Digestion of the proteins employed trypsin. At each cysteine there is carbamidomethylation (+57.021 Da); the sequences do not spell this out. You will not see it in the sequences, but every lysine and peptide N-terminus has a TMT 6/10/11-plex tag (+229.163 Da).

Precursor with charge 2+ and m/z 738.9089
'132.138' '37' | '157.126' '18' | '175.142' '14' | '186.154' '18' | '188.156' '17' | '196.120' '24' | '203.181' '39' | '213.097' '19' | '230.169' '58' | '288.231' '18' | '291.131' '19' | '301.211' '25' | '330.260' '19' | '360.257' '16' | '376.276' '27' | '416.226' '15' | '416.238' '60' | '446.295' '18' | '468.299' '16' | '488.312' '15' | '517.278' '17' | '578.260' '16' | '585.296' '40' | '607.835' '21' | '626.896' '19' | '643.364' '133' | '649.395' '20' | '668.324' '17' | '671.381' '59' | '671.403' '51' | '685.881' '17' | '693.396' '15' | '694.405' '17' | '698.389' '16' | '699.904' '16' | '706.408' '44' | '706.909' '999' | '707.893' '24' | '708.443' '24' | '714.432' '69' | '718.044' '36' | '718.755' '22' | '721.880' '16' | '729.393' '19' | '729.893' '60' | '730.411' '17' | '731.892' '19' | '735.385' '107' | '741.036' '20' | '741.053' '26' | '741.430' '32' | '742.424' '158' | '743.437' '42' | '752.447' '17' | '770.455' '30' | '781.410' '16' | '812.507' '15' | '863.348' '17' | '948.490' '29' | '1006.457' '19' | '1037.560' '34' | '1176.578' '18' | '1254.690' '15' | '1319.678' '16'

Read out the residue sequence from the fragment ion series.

The precursor, m/z 738.9089 with charge state 2+, has neutral mass 1475.803 Da.

y ions, from the C-terminus, starting at water plus a proton (19.018):
y1 376.276: +357.258 = K(+229.16)
y ion 735.385: +359.109 = a gap, not read here
y ion 948.490: +213.105 = perhaps G + R, or N + V (order unknown)
Last y -> MH+ (whole peptide): 528.32 = perhaps L/I + W, after taking off the terminal +229.16 (order unknown)

Start at 1.007 (a proton) and follow the b series from the N-terminus:
b1 301.211: +300.204 = A with the terminal +229.16
b2 416.238: +115.027 = D
b4 643.364: +227.126 = perhaps A + R, or L/I + N, or Q + V (order unknown)
b5 742.424: +99.060 = V

b 416.238 plus y 948.490 differs from the neutral mass plus two protons by 113.09 = L/I
b 643.364 plus y 948.490 differs from the neutral mass plus two protons by 114.04 = N

Result: ADLNV{359.109}K, incomplete where a mass is shown. Leu and Ile weigh the same, so both are written L.

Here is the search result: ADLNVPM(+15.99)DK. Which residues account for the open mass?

Gap 359.109 -> PM(+15.99)D (359.115)
Its calculated mass is 1475.806 Da, and the precursor gives 1475.803.

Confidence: secure
Ion assignments: 230.17 intact tag, 301.21 b1, 376.28 y1, 416.24 b2, 643.36 b4, 706.91 p-CH4SO^2, 714.43 a5, 729.89 p-H2O^2, 730.41 p-NH3^2, 735.39 y4, 742.42 b5, 948.49 y6